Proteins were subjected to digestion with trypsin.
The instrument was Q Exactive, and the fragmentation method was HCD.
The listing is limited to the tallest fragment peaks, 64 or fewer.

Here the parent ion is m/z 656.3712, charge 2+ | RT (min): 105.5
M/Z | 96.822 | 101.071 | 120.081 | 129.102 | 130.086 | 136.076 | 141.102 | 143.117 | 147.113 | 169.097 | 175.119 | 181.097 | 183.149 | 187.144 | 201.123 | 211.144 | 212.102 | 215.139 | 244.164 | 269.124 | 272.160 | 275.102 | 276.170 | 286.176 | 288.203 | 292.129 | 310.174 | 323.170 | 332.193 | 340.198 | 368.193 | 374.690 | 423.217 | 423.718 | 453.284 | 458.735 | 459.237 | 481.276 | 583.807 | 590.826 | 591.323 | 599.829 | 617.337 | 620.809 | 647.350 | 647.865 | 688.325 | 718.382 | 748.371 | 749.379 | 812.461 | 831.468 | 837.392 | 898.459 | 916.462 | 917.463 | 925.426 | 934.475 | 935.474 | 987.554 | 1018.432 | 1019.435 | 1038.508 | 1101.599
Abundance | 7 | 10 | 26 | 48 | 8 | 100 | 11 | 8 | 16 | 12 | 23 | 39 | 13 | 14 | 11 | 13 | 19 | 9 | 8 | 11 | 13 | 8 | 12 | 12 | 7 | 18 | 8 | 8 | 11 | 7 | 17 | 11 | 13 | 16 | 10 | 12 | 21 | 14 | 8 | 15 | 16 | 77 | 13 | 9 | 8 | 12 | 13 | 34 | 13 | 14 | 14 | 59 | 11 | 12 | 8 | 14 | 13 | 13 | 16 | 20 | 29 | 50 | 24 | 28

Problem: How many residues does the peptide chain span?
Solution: 12 residues long.

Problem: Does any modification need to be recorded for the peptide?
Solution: No modifications to list.

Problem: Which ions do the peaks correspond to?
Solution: imm. Q = 101.07, y1+ = 175.12, a2+ = 183.15, b2+ = 211.14, int. PNG = 269.12, y2+ = 288.20, int. PNGV = 368.19, a5+ = 453.28, b5+ = 481.28, y11-H2O++ = 590.83, y11-H2O++ isotope = 591.32, y11++ = 599.83, y5+ = 617.34, precursor-NH3++ = 647.87, y6+ = 718.38, y7+ = 831.47, y9+ = 987.55, y10+ = 1101.60

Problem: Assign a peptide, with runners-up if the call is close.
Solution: {"IPNGVLTSNQIR": "high, 99%"}

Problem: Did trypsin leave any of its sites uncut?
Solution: Count: 0.

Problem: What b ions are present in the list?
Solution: b2 and b5.

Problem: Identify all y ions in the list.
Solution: y1, y2, y5, y6, y7, y9, y10 and y11.